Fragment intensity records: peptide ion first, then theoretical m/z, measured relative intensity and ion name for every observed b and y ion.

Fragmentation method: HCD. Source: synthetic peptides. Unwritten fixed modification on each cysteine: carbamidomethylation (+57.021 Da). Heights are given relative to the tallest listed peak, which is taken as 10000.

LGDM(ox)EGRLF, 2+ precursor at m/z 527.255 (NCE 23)
940.419	10000 = y8
444.716	9102 = b8^2
442.203	7300 = y7^2
492.293	5898 = y4
621.336	4600 = y5
883.398	3401 = y7
470.713	3201 = y8^2
768.371	2900 = y6
775.340	2900 = b7
286.140	2800 = b3
166.086	2200 = y1
279.170	2200 = y2
888.424	2200 = b8
171.113	2000 = b2
388.174	1899 = b7^2
433.175	1899 = b4
562.218	1801 = b5
384.689	1400 = y6^2
435.271	400 = y3
619.239	300 = b6

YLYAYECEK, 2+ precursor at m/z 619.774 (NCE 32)
962.392	10000 = y7
799.329	5200 = y6
277.155	4700 = b2
963.392	4500 = b7
728.292	4399 = y5
436.186	2900 = y3
565.229	1801 = y4
1075.476	1000 = y8
440.218	700 = b3
276.155	400 = y2
147.113	300 = y1
481.700	200 = y7^2
511.255	200 = b4
364.650	100 = y5^2

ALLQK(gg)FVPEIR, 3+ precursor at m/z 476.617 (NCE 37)
514.298	10000 = y4
288.203	3999 = y2
175.119	1500 = y1
185.128	1500 = b2
257.653	1300 = y4^2
417.246	1100 = y3
760.435	1000 = y6
613.367	900 = y5
298.213	500 = b3
1002.573	400 = y7
668.409	300 = b5
815.477	300 = b6
426.271	200 = b4

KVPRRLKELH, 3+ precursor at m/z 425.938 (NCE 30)
156.077	10000 = y1
504.327	8501 = b8^2
560.869	5098 = b9^2
524.822	4500 = y8^2
269.161	2000 = y2
574.357	1200 = y9^2
439.806	1000 = b7^2
228.171	400 = b2
319.216	400 = b5^2
398.245	400 = y6^2

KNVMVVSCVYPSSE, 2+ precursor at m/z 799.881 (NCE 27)
419.177	10000 = y4
1180.585	3401 = b10
582.241	2000 = y5
1017.522	2000 = b9
671.391	1500 = b6
235.092	1400 = y2
572.323	1400 = b5
918.454	500 = b8
322.124	400 = y3
473.254	400 = b4
758.423	400 = b7
148.060	300 = y1
342.214	300 = b3
928.372	300 = y8
509.265	100 = b9^2
639.323	100 = b11^2
841.340	100 = y7
1027.440	100 = y9

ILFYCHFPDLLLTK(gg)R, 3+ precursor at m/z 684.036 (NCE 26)
912.467	10000 = y13^2
631.389	2400 = y4
227.175	2300 = b2
518.305	1899 = y3
838.932	1899 = y12^2
969.009	1899 = y14^2
653.818	1100 = b10^2
1069.636	1000 = y8
744.473	900 = y5
597.276	800 = b9^2
1193.545	800 = b9
757.401	700 = y11^2
1306.629	600 = b10
710.360	500 = b11^2
175.119	400 = y1
374.244	400 = b3
857.557	400 = y6
981.465	400 = b7
417.257	300 = y2
535.322	300 = y8^2
1419.713	300 = b11
316.198	200 = y4^2
1216.705	200 = y9

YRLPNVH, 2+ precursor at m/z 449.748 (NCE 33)
156.077	10000 = y1
644.352	4500 = b5
743.420	2500 = b6
433.256	1000 = b3
255.145	800 = y2
320.172	800 = b2
466.241	500 = y4
322.679	400 = b5^2
579.325	300 = y5

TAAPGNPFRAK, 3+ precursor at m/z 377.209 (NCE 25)
443.748	10000 = y8^2
479.267	5498 = y9^2
173.092	3899 = b2
618.372	3401 = y5
789.437	1600 = y7
309.690	1100 = y5^2
514.785	800 = y10^2
244.129	700 = b3
732.415	600 = y6
395.222	500 = y7^2
521.319	400 = y4
366.711	300 = y6^2
886.489	300 = y8
374.251	200 = y3
147.113	100 = y1
398.203	100 = b5

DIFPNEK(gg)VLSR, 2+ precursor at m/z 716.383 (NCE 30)
528.793	10000 = y8^2
1056.580	7100 = y8
602.328	5098 = y9^2
229.118	2300 = b2
959.527	1100 = y7
1203.648	900 = y9
845.484	700 = y6
262.151	500 = y2
375.235	500 = y3
175.119	400 = y1
376.187	400 = b3
474.303	400 = y4
480.267	300 = y7^2